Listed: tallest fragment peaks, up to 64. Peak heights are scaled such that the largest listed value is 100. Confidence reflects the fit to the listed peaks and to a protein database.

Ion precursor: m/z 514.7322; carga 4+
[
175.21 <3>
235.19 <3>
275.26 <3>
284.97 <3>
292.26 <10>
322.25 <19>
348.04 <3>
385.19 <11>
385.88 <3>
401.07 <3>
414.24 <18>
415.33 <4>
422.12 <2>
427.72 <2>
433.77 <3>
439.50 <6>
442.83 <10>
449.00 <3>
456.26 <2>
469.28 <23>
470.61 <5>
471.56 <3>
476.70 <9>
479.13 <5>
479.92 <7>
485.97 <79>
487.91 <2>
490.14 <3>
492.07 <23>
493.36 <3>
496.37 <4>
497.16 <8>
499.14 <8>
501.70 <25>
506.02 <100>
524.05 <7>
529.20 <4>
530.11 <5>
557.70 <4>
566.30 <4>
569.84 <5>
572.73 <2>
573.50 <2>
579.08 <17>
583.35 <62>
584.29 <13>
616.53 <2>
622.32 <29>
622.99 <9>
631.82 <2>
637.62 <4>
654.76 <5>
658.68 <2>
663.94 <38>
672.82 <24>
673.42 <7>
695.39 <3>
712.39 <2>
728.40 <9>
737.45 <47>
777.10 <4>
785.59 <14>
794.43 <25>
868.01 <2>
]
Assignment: KDGLM(+15.99)ATHDEETENFFR (0.98)
Modified residues: oxidation on M5 | Molecular formula: C87H130N24O32S | Monoisotopic mass: 2054.9004 Da | Matched intensity: 49% | Bond coverage: 7 of 16 | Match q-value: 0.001 | Precursor neutral mass: 2054.900 Da
Annotated peaks: 175.21 y1; 292.26 y4^2; 322.25 y2; 414.24 b4; 415.33 b4 iso1; 469.28 y3; 492.07 b13^3; 579.08 b15^3; 583.35 y4; 584.29 y4 iso1; 622.32 b11^2; 663.94 b12-H2O^2; 672.82 b12^2; 712.39 y5; 728.40 b13-H2O^2; 737.45 b13^2; 785.59 b14-H2O^2; 794.43 b14^2; 868.01 b15^2

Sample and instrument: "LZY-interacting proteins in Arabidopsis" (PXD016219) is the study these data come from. Sampled organism(s): Arabidopsis thaliana. Recorded for this sample: material: whole seedlings; time: 2 weeks old; extract: anti-GFP immunoprecipitate. Proteins were digested with trypsin. Which instrument? LTQ Orbitrap. The fragment scans are low resolution (about ±0.5 m/z).